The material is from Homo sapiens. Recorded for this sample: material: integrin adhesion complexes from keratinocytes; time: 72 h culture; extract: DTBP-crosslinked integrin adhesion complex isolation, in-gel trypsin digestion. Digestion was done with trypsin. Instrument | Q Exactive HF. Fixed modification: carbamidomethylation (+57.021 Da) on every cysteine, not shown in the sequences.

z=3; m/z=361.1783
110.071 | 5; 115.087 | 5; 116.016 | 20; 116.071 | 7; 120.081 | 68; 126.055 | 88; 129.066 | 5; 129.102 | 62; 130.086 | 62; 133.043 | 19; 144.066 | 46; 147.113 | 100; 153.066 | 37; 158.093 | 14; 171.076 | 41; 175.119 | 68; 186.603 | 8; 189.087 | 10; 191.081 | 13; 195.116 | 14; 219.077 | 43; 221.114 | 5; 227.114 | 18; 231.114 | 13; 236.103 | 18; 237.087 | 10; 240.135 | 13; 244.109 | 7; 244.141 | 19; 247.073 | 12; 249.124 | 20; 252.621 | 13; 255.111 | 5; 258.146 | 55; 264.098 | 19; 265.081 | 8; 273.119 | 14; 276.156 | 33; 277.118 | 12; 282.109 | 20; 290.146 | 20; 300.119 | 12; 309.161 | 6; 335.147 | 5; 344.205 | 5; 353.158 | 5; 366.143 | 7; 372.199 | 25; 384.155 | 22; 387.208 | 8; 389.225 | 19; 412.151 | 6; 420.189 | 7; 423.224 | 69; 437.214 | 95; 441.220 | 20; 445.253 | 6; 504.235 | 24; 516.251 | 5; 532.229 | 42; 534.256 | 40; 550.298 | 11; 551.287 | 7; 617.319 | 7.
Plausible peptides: {"SRQCIFDR": "very strong"}
Modified residues: only the fixed ones
Formula: C44H72N16O14S
Calculated monoisotopic mass: 1080.5135 Da
Precursor error: -0.4 ppm
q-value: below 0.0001
Protein match: Laminin subunit gamma-2 (LAMC2, Q13753)
Measured neutral mass: 1080.513 Da
Order not shown by the fragments: S1-R2
Ions assigned:
110.071 | 5 "n/a"; 115.087 | 5 "n/a"; 116.016 | 20 "n/a"; 116.071 | 7 "n/a"; 120.081 | 68 "imm. F"; 126.055 | 88 "n/a"; 129.066 | 5 "n/a"; 129.102 | 62 "n/a"; 130.086 | 62 "n/a"; 133.043 | 19 "imm. C(cam)"; 144.066 | 46 "n/a"; 147.113 | 100 "n/a"; 153.066 | 37 "n/a"; 158.093 | 14 "y1-NH3"; 171.076 | 41 "n/a"; 175.119 | 68 "y1"; 186.603 | 8 "b3²⁺"; 189.087 | 10 "n/a"; 191.081 | 13 "n/a"; 195.116 | 14 "n/a"; 219.077 | 43 "n/a"; 221.114 | 5 "n/a"; 227.114 | 18 "b2-NH3"; 231.114 | 13 "n/a"; 236.103 | 18 "n/a"; 237.087 | 10 "n/a"; 240.135 | 13 "n/a"; 244.109 | 7 "n/a"; 244.141 | 19 "b2"; 247.073 | 12 "n/a"; 249.124 | 20 "n/a"; 252.621 | 13 "n/a"; 255.111 | 5 "n/a"; 258.146 | 55 "n/a"; 264.098 | 19 "n/a"; 265.081 | 8 "n/a"; 273.119 | 14 "y2-NH3"; 276.156 | 33 "n/a"; 277.118 | 12 "n/a"; 282.109 | 20 "n/a"; 290.146 | 20 "y2"; 300.119 | 12 "n/a"; 309.161 | 6 "n/a"; 335.147 | 5 "n/a"; 344.205 | 5 "a3"; 353.158 | 5 "n/a"; 366.143 | 7 "n/a"; 372.199 | 25 "b3"; 384.155 | 22 "n/a"; 387.208 | 8 "n/a"; 389.225 | 19 "n/a"; 412.151 | 6 "n/a"; 420.189 | 7 "y3-NH3"; 423.224 | 69 "n/a"; 437.214 | 95 "y3"; 441.220 | 20 "n/a"; 445.253 | 6 "n/a"; 504.235 | 24 "a4"; 516.251 | 5 "n/a"; 532.229 | 42 "b4"; 534.256 | 40 "n/a"; 550.298 | 11 "y4"; 551.287 | 7 "n/a"; 617.319 | 7 "n/a".